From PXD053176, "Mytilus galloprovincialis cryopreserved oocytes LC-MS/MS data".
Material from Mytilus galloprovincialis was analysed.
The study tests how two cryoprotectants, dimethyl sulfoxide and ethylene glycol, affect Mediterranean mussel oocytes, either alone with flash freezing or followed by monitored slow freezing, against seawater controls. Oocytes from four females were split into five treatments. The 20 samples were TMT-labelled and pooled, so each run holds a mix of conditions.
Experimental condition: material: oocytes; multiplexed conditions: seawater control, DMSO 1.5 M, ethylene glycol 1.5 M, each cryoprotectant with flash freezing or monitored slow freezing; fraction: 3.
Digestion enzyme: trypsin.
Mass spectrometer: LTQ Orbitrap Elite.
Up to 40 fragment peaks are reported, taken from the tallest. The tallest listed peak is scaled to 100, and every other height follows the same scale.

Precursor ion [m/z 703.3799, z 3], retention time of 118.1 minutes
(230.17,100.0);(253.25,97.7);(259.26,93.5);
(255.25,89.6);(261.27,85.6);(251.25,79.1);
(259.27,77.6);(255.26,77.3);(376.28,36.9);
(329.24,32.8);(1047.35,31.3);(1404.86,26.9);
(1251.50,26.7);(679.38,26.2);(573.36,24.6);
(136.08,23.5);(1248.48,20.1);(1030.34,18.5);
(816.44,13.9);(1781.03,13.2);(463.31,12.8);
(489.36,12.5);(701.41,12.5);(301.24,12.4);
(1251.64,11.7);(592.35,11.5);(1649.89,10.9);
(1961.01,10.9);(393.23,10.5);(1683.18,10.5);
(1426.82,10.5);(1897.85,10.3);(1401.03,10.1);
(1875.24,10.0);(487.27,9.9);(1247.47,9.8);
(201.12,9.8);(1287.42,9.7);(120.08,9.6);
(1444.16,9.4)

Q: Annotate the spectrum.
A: 120.08: imm F; 230.17: cleaved tag; 301.24: a1; 329.24: b1; 376.28: y1; 463.31: y2; 573.36: b3; 592.35: y3; 679.38: y4; 701.41: b4; 816.44: b5

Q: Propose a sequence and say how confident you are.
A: {"(tmt)-VPFQDGQSEVISESK(tmt)": "99%"}

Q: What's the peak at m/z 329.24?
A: It is b1 at m/z 329.24: the first residue (V), charge 1+.